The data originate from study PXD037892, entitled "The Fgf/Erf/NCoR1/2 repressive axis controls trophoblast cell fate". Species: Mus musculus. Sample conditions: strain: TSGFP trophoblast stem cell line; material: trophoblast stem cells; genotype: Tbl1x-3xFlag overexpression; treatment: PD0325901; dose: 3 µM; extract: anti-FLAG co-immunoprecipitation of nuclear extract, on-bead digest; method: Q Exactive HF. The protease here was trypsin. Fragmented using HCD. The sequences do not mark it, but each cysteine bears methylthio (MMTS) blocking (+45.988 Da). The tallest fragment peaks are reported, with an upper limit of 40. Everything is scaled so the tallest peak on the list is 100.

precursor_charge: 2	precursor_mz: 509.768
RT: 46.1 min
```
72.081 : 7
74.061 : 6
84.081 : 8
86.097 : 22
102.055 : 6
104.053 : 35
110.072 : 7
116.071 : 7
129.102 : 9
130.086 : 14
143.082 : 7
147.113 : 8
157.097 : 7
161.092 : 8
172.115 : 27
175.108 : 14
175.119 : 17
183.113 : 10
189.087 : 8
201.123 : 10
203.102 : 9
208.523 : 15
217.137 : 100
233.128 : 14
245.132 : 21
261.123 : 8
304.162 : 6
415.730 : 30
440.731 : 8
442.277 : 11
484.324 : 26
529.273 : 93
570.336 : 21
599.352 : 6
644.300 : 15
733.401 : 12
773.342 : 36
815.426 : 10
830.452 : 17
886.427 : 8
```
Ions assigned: {"72.081": "immonium V", "74.061": "immonium T", "161.092": "a2", "175.119": "y1", "189.087": "b2", "415.730": "y7^2", "442.277": "y4", "570.336": "y5", "733.401": "y6", "830.452": "y7"}
Best candidate: STPYQAPVR (secure)
Calculated mass: 1017.5243 Da; Intensity explained: 20%; Backbone bonds with an ion: 5 of 8
Apparently also in the isolation window: MLEDPQER/2 at m/z 509.24, with b2 245.132, y2 304.162, y4 529.273, y5 644.300, y6 773.342, y7 886.427